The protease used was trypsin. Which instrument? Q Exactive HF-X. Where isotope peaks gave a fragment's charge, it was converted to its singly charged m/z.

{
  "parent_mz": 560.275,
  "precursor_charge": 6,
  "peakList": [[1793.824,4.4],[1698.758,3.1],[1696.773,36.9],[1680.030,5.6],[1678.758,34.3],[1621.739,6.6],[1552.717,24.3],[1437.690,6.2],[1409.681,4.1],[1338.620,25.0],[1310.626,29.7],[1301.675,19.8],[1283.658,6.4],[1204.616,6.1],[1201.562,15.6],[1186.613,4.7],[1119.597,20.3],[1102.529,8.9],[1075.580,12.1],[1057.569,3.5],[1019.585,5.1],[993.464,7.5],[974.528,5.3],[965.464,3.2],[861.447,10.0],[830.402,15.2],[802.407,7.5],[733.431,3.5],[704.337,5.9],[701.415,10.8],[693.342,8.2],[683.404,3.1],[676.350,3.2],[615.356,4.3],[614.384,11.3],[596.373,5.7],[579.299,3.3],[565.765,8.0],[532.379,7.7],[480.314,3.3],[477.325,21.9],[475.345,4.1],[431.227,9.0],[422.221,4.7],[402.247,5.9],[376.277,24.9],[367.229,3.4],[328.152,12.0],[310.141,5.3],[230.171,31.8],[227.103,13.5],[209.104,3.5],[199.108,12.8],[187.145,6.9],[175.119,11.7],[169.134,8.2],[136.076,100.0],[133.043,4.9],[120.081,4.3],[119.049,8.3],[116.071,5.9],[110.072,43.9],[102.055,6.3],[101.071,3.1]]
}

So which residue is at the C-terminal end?
K = lysine.

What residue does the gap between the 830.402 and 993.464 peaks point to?
The gap equals 163.062 and corresponds to tyrosine (Y), which has a residue mass of 163.063.

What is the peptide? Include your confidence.
[+229.1629]-YGEGGHYHAHVDSGPVYPETIC[+57.0215]SHTK[+229.1629] - 0.99

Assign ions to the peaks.
y1 (376.28), y2 (477.33), y3 (614.38), y4 (701.42), y5 (861.45), y5 2+ (431.23), y6 (974.53), y7 (1075.58), y8 (1204.62), y9 (1301.68), b3 (579.30), b5 (693.34), b6 (830.40), b7 (993.46), b8 2+ (565.77), b9 (1201.56), b10 (1338.62), b11 (1437.69), b12 (1552.72), b14 (1696.77), b15 (1793.82), y3-H2O (596.37), y4-H2O (683.40), y5-H2O 2+ (422.22), y7-H2O (1057.57), y8-H2O (1186.61), y9-H2O (1283.66), b13-H2O (1621.74), b14-H2O (1678.76), a6 (802.41), a7 (965.46), a10 (1310.63), PE-CO internal (199.11), HA internal (209.10), PE internal (227.10), PET-H2O internal (310.14), PET internal (328.15), Imm-E (102.06), Imm-H (110.07), Imm-C(cam) (133.04), Imm-Y (136.08), tag ion (230.17)